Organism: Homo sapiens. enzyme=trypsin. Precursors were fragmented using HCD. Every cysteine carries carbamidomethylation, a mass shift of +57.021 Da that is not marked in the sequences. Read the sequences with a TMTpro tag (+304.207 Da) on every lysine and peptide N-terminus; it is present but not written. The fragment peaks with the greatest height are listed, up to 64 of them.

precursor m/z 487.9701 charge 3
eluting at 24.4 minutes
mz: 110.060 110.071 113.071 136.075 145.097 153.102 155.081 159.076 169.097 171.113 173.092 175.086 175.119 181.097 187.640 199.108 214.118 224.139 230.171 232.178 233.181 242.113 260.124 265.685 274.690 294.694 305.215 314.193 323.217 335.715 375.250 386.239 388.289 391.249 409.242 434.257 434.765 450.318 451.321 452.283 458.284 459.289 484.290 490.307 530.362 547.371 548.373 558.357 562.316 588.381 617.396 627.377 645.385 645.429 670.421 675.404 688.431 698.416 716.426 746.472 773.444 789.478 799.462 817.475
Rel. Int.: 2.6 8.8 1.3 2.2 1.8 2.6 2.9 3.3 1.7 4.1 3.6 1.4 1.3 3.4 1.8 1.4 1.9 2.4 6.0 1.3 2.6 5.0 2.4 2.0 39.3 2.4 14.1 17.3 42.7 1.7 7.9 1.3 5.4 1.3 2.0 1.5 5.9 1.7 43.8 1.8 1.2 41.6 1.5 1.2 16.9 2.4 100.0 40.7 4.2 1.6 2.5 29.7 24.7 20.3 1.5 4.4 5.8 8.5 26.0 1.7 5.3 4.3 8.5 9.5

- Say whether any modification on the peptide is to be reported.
  Modifications to report: none.

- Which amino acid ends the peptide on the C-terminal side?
  K (lysine).

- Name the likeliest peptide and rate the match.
  PGVSATPPK
Match confidence: 99%

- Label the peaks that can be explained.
  - y2, 548.373
- y1, 451.321
- y3++, 323.217
- b2, 459.289
- b3, 558.357
- y2++, 274.690
- b4-H2O, 627.377
- b5, 716.426
- b4, 645.385
- y3, 645.429
- a3, 530.362
- intact tag, 305.215
- b6, 817.475
- b6-H2O, 799.462
- b5-H2O, 698.416
- a5, 688.431
- internal SAT-H2O, 242.113
- a6, 789.478
- internal TP-CO, 171.113
- internal AT, 173.092
- internal TP-H2O, 181.097
- internal SA, 159.076
- internal AT-H2O, 155.081
- a4, 617.396
- internal SAT, 260.124
- internal AT-CO, 145.097
- y4, 746.472
- internal TP, 199.108

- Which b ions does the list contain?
  b2, b3, b4, b5 and b6.

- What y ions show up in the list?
  y1, y2, y3 and y4.

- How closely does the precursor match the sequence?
  The m/z calculates to 487.9689, so the error is +2.5 ppm.